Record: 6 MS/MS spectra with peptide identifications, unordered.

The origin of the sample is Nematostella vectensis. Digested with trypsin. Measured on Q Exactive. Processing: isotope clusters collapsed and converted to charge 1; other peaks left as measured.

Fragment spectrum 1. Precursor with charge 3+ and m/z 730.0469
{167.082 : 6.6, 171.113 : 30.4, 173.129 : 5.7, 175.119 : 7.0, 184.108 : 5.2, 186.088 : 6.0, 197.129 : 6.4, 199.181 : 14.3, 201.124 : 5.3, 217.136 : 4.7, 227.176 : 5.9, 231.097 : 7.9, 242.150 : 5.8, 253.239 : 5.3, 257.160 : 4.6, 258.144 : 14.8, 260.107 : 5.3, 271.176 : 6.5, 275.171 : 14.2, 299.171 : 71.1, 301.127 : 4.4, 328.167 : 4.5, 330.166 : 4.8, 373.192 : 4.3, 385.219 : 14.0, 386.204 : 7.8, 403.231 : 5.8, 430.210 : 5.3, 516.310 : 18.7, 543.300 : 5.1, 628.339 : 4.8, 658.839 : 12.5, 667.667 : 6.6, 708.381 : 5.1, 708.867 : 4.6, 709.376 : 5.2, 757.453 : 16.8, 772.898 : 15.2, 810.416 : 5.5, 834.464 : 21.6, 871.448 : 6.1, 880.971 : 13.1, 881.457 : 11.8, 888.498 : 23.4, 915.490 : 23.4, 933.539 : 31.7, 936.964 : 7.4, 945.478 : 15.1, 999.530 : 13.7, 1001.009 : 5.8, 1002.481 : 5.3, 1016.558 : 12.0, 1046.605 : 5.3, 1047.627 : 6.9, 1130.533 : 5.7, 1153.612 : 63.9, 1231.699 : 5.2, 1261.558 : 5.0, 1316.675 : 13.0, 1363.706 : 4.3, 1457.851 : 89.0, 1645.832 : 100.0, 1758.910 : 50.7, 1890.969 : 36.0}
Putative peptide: GLQMLTEVYHQMGALLQQK
Probability: 0.99
Also possible: none in contention
Molecular formula: C96H158N26O28S2
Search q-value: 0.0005
Residues the ladder does not order: G1-L2, G13-L15, Q18-K19
Peak annotations: 1645.832 is y14, 299.171 is b3, 1153.612 is y10, 1758.910 is y15, 171.113 is b2, 888.498 is y8, 516.310 is y4, 757.453 is y7, 772.898 is y13(2+), 945.478 is y16(2+), 258.144 is y2-17, 199.181 is int(LL-28), 275.171 is y2, 385.219 is y3-18, 999.530 is y9-17, 1316.675 is y11, 658.839 is y11(2+), 1016.558 is y9, 231.097 is int(TE), 386.204 is y3-17, 936.964 is y16-17(2+), 271.176 is a3, 871.448 is y15-17(2+), 227.176 is int(LL), 242.150 is int(LQ), 403.231 is y3, 1001.009 is y17-17(2+), 260.107 is int(QM), 430.210 is b4, 543.300 is b5, 708.381 is y12(2+), 330.166 is int(TEV), 257.160 is y2-18, 301.127 is int(YH), 373.192 is int(LQM)

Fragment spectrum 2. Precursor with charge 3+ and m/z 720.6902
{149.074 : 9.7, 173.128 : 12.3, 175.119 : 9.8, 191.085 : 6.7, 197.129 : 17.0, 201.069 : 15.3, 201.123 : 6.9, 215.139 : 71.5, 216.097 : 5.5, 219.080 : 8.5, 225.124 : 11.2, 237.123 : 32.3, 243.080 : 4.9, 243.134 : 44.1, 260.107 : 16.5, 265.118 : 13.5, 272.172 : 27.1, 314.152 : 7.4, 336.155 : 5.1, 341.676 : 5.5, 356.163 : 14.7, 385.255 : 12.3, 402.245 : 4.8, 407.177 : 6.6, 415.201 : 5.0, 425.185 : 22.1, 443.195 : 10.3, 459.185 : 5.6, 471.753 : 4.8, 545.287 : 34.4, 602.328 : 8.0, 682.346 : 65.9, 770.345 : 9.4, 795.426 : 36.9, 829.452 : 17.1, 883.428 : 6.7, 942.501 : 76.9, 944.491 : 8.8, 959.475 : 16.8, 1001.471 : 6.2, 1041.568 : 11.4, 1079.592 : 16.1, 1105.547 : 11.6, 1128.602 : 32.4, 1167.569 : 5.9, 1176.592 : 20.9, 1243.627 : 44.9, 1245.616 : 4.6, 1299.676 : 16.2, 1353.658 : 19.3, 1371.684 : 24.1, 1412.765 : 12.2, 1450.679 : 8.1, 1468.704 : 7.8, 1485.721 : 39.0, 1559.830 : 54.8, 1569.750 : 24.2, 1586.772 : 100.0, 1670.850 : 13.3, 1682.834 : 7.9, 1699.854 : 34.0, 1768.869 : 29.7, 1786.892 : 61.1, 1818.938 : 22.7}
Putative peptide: ELMSLTNQDSVFLHC[Carbamidomethyl]LPR
Probability: 0.99
Also possible: none in contention
Molecular formula: C93H150N26O29S2
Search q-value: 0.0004
Residues the ladder does not order: E1-L2
Peak annotations: 1586.772 is y13, 942.501 is y7, 215.139 is a2, 682.346 is y5, 1786.892 is y15, 1243.627 is y10, 243.134 is b2, 1485.721 is y12, 795.426 is y6, 545.287 is y4, 1699.854 is y14, 1128.602 is y9, 1768.869 is y15-18, 272.172 is y2, 1569.750 is y13-17, 1371.684 is y11, 1353.658 is y11-18, 959.475 is y16(2+), 201.069 is int(MS-18), 356.163 is b3-18, 385.255 is y3, 173.128 is int(SL-28), 1041.568 is y8, 225.124 is b2-18, 443.195 is b4-18, 175.119 is y1, 219.080 is int(MS), 1682.834 is y14-17, 1468.704 is y12-17, 201.123 is int(SL), 191.085 is int(MS-28), 459.185 is int(TNQD), 341.676 is y5(2+), 216.097 is int(TN), 471.753 is y7(2+)

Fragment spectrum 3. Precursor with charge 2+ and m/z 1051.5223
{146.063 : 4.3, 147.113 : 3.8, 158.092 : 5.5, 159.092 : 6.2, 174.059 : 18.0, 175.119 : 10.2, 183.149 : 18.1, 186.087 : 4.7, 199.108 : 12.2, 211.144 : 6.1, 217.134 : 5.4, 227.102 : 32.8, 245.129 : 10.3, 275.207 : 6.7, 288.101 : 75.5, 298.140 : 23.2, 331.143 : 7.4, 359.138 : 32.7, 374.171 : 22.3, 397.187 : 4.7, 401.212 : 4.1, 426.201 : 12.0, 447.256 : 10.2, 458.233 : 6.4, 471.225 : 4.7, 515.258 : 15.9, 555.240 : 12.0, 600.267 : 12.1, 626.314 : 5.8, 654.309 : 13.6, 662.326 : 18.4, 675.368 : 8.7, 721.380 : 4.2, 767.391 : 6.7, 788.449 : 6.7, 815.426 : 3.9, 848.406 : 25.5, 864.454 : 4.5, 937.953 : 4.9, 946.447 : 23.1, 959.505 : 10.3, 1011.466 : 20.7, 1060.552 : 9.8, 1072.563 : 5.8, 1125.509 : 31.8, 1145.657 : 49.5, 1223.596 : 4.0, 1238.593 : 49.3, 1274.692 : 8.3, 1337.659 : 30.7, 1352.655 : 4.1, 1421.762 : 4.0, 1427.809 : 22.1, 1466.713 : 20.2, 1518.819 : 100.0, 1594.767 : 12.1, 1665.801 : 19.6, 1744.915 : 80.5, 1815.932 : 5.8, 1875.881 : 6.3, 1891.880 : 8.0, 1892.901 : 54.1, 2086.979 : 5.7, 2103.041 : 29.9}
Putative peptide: PIPEAQEVLNYWFGGPER
Probability: 0.99
Also possible: none in contention
Molecular formula: C98H140N24O28
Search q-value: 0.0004
Residues the ladder does not order: P1-I2, P3-E4, P16-E17
Peak annotations: 1238.593 is y10, 1125.509 is y9, 1337.659 is y11, 848.406 is y7, 298.140 is int(PEA), 946.447 is y16(2+), 1011.466 is y8, 1466.713 is y12, 1665.801 is y14, 662.326 is y6, 183.149 is a2, 515.258 is y5, 654.309 is int(PEAQEV), 1594.767 is y13, 555.240 is int(PEAQE), 426.201 is int(PEAQ), 175.119 is y1, 1891.880 is y16, 458.233 is y4, 159.092 is immonium W, 211.144 is b2, 158.092 is y1-17, 864.454 is b8, 401.212 is y3

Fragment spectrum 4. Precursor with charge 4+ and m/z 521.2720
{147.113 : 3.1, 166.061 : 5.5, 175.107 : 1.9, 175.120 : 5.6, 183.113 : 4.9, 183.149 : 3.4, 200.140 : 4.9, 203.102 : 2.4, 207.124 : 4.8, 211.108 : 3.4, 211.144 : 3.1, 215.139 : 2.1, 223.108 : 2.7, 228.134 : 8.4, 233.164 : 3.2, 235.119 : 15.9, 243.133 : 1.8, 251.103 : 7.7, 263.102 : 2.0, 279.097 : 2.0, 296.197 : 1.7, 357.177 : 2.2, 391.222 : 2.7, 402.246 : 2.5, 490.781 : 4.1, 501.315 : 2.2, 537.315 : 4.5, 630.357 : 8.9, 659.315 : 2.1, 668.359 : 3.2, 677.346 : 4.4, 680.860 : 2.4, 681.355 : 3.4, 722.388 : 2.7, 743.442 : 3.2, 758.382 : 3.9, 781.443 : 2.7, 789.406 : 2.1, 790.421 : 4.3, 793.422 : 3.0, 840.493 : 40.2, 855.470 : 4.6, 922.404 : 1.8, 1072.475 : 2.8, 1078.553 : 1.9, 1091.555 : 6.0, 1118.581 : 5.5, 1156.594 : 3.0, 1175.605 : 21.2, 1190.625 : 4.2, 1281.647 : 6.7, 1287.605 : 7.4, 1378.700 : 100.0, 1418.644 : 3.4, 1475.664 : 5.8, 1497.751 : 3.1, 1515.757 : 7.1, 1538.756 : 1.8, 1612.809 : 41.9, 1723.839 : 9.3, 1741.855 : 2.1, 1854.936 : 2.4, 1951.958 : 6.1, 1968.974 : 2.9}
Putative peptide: LNLEPHPYGGYYRPLHR
Probability: 0.99
Also possible: none in contention
Molecular formula: C97H140N28O24
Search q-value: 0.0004
Residues the ladder does not order: G9-H16
Peak annotations: 1378.700 is y11, 1612.809 is y13, 235.119 is int(PH), 1723.839 is y14-18, 228.134 is b2, 1515.757 is y12, 1281.647 is y10, 1951.958 is y16-17, 175.120 is y1, 1118.581 is y9, 200.140 is a2, 207.124 is int(PH-28), 758.382 is y12(2+), 183.149 is int(PL-28), 211.108 is b2-17, 211.144 is int(PL), 1968.974 is y16, 1854.936 is y15, 357.177 is int(NLE), 1741.855 is y14, 215.139 is int(LE-28), 243.133 is int(LE)

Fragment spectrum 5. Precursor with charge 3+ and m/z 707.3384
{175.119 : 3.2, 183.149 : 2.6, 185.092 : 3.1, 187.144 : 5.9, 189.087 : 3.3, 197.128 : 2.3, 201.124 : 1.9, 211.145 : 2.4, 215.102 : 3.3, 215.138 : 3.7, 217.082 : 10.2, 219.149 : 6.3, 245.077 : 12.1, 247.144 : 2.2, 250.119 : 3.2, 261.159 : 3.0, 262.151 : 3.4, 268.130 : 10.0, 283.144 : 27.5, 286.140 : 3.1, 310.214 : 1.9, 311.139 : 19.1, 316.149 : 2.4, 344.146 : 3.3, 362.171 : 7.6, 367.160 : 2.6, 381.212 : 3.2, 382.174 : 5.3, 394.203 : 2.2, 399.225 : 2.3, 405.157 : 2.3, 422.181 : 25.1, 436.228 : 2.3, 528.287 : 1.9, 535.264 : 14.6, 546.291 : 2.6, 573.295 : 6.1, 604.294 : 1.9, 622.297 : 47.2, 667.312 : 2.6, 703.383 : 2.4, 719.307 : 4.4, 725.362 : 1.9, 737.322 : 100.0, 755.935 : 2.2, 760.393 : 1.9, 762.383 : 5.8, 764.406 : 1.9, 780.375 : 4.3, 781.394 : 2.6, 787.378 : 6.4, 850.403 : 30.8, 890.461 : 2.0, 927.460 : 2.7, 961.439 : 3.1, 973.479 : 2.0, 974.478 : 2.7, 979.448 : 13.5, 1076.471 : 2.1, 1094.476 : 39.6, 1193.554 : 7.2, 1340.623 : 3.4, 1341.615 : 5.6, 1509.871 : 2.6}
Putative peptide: FYAPSTIFVDEIDSIC[Carbamidomethyl]SR
Probability: 0.99
Also possible: none in contention
Molecular formula: C95H142N22O31S
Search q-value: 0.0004
Residues the ladder does not order: F1-Y2, P4-T6
Peak annotations: 737.322 is y6, 622.297 is y5, 1094.476 is y9, 850.403 is y7, 283.144 is a2, 422.181 is y3, 311.139 is b2, 535.264 is y4, 979.448 is y8, 245.077 is int(DE), 217.082 is int(DE-28), 268.130 is int(PST-18), 362.171 is int(FVD), 1193.554 is y10, 219.149 is int(FV-28), 187.144 is int(TI-28), 762.383 is b7-18, 1341.615 is y11+i, 382.174 is b3, 719.307 is y6-18, 215.138 is int(TI), 262.151 is y2, 1340.623 is y11, 344.146 is int(VDE), 189.087 is int(ST), 215.102 is int(VD), 175.119 is y1, 286.140 is int(PST), 961.439 is y8-18, 185.092 is int(PS), 261.159 is int(IF), 927.460 is b8, 667.312 is b6, 546.291 is int(PSTIF), 316.149 is int(IDS), 197.128 is int(TI-18), 399.225 is int(PSTI), 405.157 is y3-17, 247.144 is int(FV), 1076.471 is y9-18, 604.294 is y5-18, 201.124 is int(SI)

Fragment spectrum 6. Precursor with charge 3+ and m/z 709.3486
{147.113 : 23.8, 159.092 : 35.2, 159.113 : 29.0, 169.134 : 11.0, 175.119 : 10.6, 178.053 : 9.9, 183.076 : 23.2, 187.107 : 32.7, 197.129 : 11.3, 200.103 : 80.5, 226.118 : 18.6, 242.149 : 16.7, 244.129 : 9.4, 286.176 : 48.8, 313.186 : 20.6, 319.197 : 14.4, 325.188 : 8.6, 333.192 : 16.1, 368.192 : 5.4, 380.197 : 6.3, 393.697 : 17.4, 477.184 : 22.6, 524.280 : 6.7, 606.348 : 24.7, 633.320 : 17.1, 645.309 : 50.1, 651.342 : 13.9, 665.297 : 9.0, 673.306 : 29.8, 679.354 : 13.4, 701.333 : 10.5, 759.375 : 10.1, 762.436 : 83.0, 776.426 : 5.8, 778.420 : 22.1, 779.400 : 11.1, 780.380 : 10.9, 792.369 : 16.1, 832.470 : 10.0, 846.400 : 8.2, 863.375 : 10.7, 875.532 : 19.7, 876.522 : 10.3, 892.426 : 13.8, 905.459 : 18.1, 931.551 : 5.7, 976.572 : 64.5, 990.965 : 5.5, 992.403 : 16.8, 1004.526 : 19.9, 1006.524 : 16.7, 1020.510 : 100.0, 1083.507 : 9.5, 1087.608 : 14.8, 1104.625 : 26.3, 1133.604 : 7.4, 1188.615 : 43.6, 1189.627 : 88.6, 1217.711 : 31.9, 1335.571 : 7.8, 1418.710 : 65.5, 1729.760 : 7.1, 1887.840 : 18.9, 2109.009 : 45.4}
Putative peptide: KGNHIEVLDKEDDNWWK
Probability: 0.90
Also possible: none in contention
Molecular formula: C95H140N26O30
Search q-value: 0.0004
Residues the ladder does not order: K1-E6, L8-D9, N14-W15
Peak annotations: 159.092 is immonium W, 147.113 is y1, 778.420 is b7, 633.320 is y4, 992.403 is y7, 1006.524 is b9, 333.192 is y2, 679.354 is b6, 863.375 is y6, 990.965 is y16-17(2+)